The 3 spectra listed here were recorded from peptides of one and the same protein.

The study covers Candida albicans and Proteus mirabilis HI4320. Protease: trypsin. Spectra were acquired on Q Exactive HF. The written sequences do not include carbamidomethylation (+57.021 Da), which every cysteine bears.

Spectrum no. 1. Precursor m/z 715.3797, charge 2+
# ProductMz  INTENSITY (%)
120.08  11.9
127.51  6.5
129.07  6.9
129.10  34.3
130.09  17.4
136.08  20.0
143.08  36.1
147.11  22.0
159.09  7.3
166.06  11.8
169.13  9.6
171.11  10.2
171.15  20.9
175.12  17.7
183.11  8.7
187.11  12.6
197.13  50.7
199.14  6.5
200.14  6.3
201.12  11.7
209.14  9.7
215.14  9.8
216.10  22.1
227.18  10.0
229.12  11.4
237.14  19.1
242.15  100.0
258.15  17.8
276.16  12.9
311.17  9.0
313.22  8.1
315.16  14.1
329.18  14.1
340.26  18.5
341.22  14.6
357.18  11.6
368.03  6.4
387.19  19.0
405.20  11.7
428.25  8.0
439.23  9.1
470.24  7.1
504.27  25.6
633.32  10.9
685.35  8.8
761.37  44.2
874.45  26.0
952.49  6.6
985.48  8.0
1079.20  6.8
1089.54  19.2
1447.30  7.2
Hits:
#1 AAVVSQLGAEVEEK (99%)
Labelled peaks: int. GA 129.07 | y1-H2O 129.10 | y1-NH3 130.09 | b2 143.08 | y1 147.11 | int. AV 171.11 | int. VV-CO 171.15 | int. VS 187.11 | int. VV 199.14 | int. EV-CO 201.12 | int. SQ 216.10 | int. EV 229.12 | b3 242.15 | y2-H2O 258.15 | y2 276.16 | int. SQL-H2O 311.17 | a4 313.22 | int. VSQ 315.16 | int. SQL 329.18 | b4 341.22 | int. GAEV 357.18 | y3-H2O 387.19 | y3 405.20 | b5 428.25 | y4 504.27 | y5 633.32 | y7 761.37 | y8 874.45 | y9-NH3 985.48 | y10 1089.54

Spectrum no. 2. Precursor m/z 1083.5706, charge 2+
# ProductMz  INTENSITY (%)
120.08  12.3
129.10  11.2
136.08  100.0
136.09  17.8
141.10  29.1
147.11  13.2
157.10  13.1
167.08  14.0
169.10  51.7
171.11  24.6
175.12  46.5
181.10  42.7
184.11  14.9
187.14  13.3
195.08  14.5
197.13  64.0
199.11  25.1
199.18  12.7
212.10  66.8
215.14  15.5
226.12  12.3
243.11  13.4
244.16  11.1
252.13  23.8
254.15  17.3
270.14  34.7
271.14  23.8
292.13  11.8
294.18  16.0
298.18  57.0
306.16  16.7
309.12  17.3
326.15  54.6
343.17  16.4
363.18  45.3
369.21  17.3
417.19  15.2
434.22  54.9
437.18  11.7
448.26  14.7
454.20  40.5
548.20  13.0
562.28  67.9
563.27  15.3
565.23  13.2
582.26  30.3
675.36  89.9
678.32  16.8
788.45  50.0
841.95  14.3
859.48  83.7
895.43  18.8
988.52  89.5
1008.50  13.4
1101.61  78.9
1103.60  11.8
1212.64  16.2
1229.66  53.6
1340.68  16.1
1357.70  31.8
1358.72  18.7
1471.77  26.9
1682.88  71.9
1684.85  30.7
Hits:
#1 LTTPAPNNQQLEAILQAGMR (99%)
Labelled peaks: int. PA-CO 141.10 | int. PA 169.10 | int. TP-CO 171.11 | y1 175.12 | int. TP-H2O 181.10 | int. PN-CO 184.11 | a2 187.14 | b2-H2O 197.13 | int. TP 199.11 | int. PN 212.10 | b2 215.14 | int. NQ 243.11 | int. TPA-H2O 252.13 | int. TPA 270.14 | b3-H2O 298.18 | y2 306.16 | int. PNN 326.15 | y3 363.18 | y4-NH3 417.19 | y4 434.22 | int. PNNQ 454.20 | y5 562.28 | int. PNNQQ 582.26 | y6 675.36 | y7 788.45 | y8 859.48 | y9 988.52 | y10 1101.61 | y11-NH3 1212.64 | y11 1229.66 | y13 1471.77

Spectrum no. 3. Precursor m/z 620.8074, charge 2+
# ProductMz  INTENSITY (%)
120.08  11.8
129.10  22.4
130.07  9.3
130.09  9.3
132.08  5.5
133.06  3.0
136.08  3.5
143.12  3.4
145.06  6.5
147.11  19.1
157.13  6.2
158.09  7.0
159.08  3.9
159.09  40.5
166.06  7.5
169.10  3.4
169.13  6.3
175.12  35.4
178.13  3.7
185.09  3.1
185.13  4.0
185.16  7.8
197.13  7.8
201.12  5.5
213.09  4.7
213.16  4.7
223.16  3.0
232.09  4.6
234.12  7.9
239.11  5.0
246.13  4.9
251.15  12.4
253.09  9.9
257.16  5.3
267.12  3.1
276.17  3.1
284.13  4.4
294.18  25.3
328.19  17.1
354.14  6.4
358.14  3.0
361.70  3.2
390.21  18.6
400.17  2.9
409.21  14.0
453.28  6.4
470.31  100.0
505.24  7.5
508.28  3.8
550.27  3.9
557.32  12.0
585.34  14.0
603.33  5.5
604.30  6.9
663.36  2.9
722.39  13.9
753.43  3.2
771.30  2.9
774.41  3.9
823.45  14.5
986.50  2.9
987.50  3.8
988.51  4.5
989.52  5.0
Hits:
#1 SGSWTHDPVVR (99%)
Labelled peaks: b2 145.06 | y1-NH3 158.09 | imm W 159.09 | int. PV-CO 169.13 | y1 175.12 | int. DP-CO 185.09 | int. PV 197.13 | int. DP 213.09 | b3 232.09 | int. TH 239.11 | int. HD 253.09 | y2-NH3 257.16 | int. THD 354.14 | y6^2 361.70 | b4-H2O 400.17 | y4-NH3 453.28 | y4 470.31 | y5 585.34 | y6 722.39 | b7 771.30 | y7 823.45

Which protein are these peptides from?
Putative NAD(P)H nitroreductase (PMI1498, B4EXT1, Proteus mirabilis).

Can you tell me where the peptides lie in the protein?
LTTPAPNNQQLEAILQAGMR (16-35), AAVVSQLGAEVEEK (65-78), SGSWTHDPVVR (133-143).

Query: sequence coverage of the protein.
25%, that is 45 of 183 residues.